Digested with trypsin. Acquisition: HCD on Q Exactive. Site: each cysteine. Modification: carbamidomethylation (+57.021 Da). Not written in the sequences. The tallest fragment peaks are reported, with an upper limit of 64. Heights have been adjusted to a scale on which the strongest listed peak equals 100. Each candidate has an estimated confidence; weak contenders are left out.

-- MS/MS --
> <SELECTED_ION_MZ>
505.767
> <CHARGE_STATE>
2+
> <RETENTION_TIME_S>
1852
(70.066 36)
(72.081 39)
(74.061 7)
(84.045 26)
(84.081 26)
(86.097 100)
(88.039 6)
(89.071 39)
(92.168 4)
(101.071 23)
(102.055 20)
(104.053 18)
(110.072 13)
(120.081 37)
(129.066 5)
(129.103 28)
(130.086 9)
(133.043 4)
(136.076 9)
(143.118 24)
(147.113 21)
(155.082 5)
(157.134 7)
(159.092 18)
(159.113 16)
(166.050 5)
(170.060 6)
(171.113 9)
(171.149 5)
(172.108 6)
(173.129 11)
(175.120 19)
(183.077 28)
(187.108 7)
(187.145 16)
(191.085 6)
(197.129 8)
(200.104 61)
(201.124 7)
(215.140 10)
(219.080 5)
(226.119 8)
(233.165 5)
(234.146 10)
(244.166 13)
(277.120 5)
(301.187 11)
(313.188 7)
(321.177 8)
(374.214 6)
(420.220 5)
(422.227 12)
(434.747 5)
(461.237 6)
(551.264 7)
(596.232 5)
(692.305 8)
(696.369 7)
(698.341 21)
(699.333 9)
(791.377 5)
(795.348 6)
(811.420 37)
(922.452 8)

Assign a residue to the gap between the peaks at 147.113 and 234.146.
A difference of 87.033 is observed; it matches serine (S), residue mass 87.032.

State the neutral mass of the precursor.
1009.519 Da, i.e. (m/z − 1.00728) × 2.

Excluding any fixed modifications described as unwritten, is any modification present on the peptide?
No, there is none to report.

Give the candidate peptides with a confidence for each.
AQLFETSSK
Assignment confidence: 0.99
Alternative assignments: none

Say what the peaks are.
imm(T) 74.061
imm(E-H2O) 84.045
imm(K-NH3) 84.081
imm(L/I) 86.097
imm(Q) 101.071
imm(E) 102.055
imm(F) 120.081
y1-H2O 129.103
y1-NH3 130.086
y1 147.113
a2 172.108
b2-NH3 183.077
b2 200.104
y2 234.146
b3 313.188
y3 321.177
y4 422.227
y8-H2O++ 461.237
y5 551.264
y6 698.341
y7 811.420
y8-NH3 922.452